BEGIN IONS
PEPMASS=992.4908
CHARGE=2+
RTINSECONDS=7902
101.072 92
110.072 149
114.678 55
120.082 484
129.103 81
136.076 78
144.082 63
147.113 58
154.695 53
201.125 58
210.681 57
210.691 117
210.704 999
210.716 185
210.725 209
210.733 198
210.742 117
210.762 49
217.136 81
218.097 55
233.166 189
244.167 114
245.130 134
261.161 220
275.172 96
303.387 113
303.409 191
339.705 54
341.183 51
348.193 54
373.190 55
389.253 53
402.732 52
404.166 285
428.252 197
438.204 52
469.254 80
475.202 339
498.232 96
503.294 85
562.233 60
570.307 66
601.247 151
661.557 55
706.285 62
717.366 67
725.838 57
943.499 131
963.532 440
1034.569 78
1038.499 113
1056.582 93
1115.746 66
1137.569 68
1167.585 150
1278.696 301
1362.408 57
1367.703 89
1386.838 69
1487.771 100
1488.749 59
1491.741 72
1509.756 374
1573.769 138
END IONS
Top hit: C(+39.99)IFASGSPFAPVTYNNKK
Posterior probability: 70%
Precursor neutral mass: 1982.967 Da
Assigned peaks:
- 120.08: immonium F
- 129.10: y1-H2O
- 136.08: immonium Y
- 147.11: y1
- 389.25: y3
- 404.17: b3
- 475.20: b4
- 503.29: y4
- 562.23: b5
- 601.25: b6-H2O
- 706.29: b7
- 963.53: y8
- 1034.57: y9
- 1278.70: y11
- 1509.76: y14

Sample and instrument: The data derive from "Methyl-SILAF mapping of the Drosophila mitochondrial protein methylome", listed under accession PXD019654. Source species: Drosophila melanogaster. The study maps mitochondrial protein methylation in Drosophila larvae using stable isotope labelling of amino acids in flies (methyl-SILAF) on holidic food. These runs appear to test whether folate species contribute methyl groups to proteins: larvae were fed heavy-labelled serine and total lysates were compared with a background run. Enzymatic digestion was performed using trypsin. Fragmentation was done with HCD.